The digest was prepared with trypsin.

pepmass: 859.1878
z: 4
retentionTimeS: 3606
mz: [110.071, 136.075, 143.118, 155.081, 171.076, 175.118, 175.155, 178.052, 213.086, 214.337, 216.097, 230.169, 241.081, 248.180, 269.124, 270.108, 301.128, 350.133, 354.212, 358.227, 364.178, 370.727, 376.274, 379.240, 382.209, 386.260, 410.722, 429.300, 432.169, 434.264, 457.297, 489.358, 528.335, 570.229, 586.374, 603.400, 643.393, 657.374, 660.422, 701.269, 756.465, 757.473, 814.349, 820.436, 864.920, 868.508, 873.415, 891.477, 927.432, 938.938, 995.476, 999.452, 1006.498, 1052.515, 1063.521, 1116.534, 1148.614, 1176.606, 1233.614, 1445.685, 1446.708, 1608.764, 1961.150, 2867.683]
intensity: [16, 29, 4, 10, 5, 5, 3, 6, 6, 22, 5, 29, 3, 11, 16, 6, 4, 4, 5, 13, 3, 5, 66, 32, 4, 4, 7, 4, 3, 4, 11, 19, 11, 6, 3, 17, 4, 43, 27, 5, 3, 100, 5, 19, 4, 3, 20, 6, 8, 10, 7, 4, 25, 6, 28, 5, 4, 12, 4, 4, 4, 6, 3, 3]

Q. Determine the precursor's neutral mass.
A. (m/z − 1.00728) × 4 = 3432.722 Da.

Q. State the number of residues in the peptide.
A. Its length is 27 residues.

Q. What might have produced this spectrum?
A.
- (+229.16)-QVAEYADGIGPDYHMLIEETSQPGNIK(+229.16) | near certain

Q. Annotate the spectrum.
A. 376.27 [y1], 489.36 [y2], 603.40 [y3], 660.42 [y4], 757.47 [y5], 379.24 [y5^2], 358.23 [b1], 457.30 [b2], 528.34 [b3], 657.37 [b4], 820.44 [b5], 891.48 [b6], 1006.50 [b7], 1063.52 [b8], 1176.61 [b9], 1608.76 [b13], 873.42 [b14^2], 938.94 [b15^2], 995.48 [b16^2], 1116.53 [b18^2], 586.37 [y3-NH3], 643.39 [y4-NH3], 370.73 [y5-NH3^2], 868.51 [y6-NH3], 429.30 [a2], 1148.61 [a9], 155.08 [int GP], 213.09 [int PD], 216.10 [int SQ], 269.12 [int PGN], 270.11 [int GPD], 301.13 [int YH], 350.13 [int YAD], 382.21 [int PGNI], 432.17 [int YHM], 110.07 [imm H], 136.08 [imm Y], 230.17 [cleaved tag]

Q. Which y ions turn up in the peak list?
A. y1, y2, y3, y4 and y5.